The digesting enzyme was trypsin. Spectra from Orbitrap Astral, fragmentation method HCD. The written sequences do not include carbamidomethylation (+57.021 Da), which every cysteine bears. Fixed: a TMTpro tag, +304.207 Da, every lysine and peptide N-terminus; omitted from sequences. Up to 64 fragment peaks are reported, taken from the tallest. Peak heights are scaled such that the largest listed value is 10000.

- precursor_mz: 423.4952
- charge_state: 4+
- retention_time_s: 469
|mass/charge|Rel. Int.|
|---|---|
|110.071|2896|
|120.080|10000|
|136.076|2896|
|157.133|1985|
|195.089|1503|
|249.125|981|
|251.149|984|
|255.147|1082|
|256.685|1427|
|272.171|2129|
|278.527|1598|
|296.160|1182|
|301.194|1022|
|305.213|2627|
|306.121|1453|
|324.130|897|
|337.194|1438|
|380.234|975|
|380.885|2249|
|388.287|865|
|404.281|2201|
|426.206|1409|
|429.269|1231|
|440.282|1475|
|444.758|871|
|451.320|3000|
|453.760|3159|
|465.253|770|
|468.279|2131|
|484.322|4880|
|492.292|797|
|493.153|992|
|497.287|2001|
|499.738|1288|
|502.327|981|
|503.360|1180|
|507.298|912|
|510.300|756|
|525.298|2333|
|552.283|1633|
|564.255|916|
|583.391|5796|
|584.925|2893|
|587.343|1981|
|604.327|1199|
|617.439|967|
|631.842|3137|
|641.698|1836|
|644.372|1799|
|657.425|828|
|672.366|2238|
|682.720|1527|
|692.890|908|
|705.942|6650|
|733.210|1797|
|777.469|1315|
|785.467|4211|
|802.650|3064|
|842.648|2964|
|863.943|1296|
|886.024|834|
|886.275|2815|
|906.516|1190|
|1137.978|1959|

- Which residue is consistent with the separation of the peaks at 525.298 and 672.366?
  Gap of 147.068 observed, consistent with residue mass 147.068 for phenylalanine (F).

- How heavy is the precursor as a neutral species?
  Subtract 1.00728 from the m/z and multiply the result by 4: 1689.952 Da.

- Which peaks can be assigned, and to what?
  110.071  immonium H
120.080  immonium F
136.076  immonium Y
195.089  GH internal
255.147  y2-NH3+
272.171  y2+
305.213  whole tag
306.121  EGH-H2O internal
324.130  EGH internal
440.282  a1+
444.758  y8-H2O++
453.760  y8++
468.279  b1+
484.322  y4+
510.300  y9++
525.298  b2+
583.391  y5+
604.327  b8++
644.372  a3+
672.366  b3+
777.469  y7+
906.516  y8+

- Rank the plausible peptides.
  YGFIEGHVVIPR
Estimated probability: 99%

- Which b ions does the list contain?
  b1, b2, b3 and b8.

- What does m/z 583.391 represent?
  The identity of the m/z 583.391 peak is y5+: the last 5 residues (VVIPR), charge 1+.

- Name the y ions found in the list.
  y2, y4, y5, y7, y8 and y9.